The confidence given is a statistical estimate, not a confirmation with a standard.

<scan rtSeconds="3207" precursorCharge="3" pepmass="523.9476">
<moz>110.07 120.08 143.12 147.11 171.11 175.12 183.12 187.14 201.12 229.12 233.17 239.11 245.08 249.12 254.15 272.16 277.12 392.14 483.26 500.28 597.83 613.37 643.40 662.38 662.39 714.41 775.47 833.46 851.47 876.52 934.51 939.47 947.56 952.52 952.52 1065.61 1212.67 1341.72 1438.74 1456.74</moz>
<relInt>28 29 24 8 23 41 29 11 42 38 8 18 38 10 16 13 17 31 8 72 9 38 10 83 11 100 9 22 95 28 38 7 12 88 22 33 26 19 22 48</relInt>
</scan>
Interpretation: LDEFITHTLPLDR (prob. 0.99)
Mods: none; Formula: C71H112N18O22; Calculated monoisotopic mass: 1568.8199 Da; Mass error: +0.7 ppm; Share of listed intensity explained: 74%; Bond coverage: 10 of 12; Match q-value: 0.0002; Precursor neutral mass: 1568.821 Da
Peaks accounted for: y6 = 714.41 | y7 = 851.47 | y8 = 952.52 | y4 = 500.28 | y12 = 1456.74 | a2 = 201.12 | y1 = 175.12 | internal DE = 245.08 | y5 = 613.37 | b2 = 229.12 | y8-H2O = 934.51 | y9 = 1065.61 | internal DEF = 392.14 | imm F = 120.08 | imm H = 110.07 | y10 = 1212.67 | y12-H2O = 1438.74 | y7-H2O = 833.46 | y11 = 1341.72 | internal TH = 239.11 | internal EF = 277.12 | internal EF-CO = 249.12 | y10-H2O^2+ = 597.83 | y4-NH3 = 483.26
Probably co-isolated: VATLPAISFK, 2+, precursor 523.82. Ions: y1 = 147.11 | b2 = 171.11 | b3 = 272.16 | y6 = 662.39 | y7 = 775.47 | y8 = 876.52 | y9 = 947.56

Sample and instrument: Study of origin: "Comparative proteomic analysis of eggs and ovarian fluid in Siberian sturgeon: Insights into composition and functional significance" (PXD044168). Sample organism: Acipenser baerii. The digestion used trypsin. Spectra were acquired on Orbitrap Exploris 480.